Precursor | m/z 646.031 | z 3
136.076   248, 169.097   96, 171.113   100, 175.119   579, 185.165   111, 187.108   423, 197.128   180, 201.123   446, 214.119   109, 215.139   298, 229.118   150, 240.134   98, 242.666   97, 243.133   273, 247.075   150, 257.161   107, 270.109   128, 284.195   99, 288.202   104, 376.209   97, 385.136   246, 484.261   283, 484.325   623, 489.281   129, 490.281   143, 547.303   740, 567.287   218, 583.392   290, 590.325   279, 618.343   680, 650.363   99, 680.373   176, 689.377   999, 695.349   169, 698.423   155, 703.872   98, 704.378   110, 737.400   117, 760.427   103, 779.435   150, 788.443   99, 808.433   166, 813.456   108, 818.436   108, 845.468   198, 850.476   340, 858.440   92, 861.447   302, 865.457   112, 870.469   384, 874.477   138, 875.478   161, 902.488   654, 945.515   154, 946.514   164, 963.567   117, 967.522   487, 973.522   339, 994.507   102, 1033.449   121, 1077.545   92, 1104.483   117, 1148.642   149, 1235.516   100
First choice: IGIPAAAGAGALAGGVAAGMALR
ID confidence: 99%
Chemical formula: C84H146N26O24S
Bonds covered: 14 of 22
Protein: Phosphoserine phosphatase (serB, Q0RS21)
Observed mass: 1935.071 Da
Order not shown by the fragments: I1-G2, P4-G10, M20-A21
Peak identities:
- b2, 171.113
- y1, 175.119
- int AAA, 214.119
- int PAA, 240.134
- b3, 284.195
- y2, 288.202
- y4, 490.281
- y5, 547.303
- y6, 618.343
- y7, 689.377
- b10, 779.435
- y8, 788.443
- y20-NH3++, 818.436
- y9, 845.468
- b11, 850.476
- y10, 902.488
- b12, 963.567
- y11, 973.522
- b15, 1148.642
Probably co-isolated: ELLSSYEFPGDDVPVIR (3+), giving b2 243.133, y4 484.325, y5 583.392, y6 698.423, y8 870.469, y9 967.522

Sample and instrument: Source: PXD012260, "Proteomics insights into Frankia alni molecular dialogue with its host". Sample: Frankia alni ACN14a. Recorded for this sample: strain: ACN14a. Digestion: trypsin. Data were collected on Q Exactive.